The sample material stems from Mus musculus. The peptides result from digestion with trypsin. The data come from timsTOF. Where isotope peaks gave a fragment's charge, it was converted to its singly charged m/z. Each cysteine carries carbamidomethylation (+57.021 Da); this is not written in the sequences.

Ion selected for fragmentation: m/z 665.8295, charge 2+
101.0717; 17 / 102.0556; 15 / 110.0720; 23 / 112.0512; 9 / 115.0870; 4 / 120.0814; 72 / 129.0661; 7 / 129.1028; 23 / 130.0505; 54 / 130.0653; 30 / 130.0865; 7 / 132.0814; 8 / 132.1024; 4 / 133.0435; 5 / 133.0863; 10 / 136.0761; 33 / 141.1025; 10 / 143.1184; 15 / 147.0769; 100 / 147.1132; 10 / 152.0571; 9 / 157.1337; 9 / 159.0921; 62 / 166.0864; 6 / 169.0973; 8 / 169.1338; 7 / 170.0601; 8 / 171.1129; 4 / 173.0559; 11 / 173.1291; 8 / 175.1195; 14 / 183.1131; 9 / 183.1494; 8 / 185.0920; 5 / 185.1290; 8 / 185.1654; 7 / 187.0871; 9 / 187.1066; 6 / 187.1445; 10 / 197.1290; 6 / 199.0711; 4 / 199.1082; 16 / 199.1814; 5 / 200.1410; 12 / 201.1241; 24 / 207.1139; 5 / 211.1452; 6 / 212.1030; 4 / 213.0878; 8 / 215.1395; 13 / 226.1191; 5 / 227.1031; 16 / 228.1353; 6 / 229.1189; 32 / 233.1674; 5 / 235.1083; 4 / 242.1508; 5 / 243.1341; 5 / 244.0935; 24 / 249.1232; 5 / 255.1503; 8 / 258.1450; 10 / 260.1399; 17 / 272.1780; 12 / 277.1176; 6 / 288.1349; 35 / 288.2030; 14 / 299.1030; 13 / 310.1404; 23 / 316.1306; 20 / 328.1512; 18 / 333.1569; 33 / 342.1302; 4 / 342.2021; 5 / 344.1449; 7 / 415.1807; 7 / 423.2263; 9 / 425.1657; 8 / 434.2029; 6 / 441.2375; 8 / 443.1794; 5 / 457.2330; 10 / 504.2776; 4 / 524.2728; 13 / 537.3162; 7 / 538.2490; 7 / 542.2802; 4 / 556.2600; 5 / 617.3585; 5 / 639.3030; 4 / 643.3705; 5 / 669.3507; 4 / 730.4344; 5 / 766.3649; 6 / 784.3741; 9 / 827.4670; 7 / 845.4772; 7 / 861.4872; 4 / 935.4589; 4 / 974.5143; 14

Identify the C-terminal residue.
Q (glutamine).

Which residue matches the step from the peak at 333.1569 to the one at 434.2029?
Peak-to-peak difference 101.0460; matches threonine (T), residue mass 101.0477.

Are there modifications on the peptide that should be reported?
None.

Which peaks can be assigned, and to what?
147.0769 -> y1+ +Q | 333.1569 -> y2+ +W | 434.2029 -> y3+ +T | 229.1189 -> b2+ +LD | 342.2021 -> b3+ +I | 457.2330 -> b4+ +D | 784.3741 -> b7+ +PET | 129.0661 -> y1-H2O+ | 130.0505 -> y1-NH3+ | 316.1306 -> y2-NH3+ | 766.3649 -> b7-H2O+ | 201.1241 -> a2+ | 310.1404 -> int PET-H2O | 328.1512 -> int PET | 342.1302 -> int DPE | 344.1449 -> int DID | 441.2375 -> int PETI | 443.1794 -> int DPET | 542.2802 -> int PETIT | 101.0717 -> imm(Q) | 102.0556 -> imm(E) | 159.0921 -> imm(W)

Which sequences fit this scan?
LDIDPETITWQ, 99%

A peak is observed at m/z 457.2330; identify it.
m/z: 457.2330 | Ion: b4+ | Description: the first 4 residues (LDID), charge 1+

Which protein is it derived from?
C-1-tetrahydrofolate synthase, cytoplasmic (Mthfd1, Q922D8), residues 521 to 531.

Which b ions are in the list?
b2, b3, b4 and b7.

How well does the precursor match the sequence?
Calc. m/z 665.8299, error -0.6 ppm.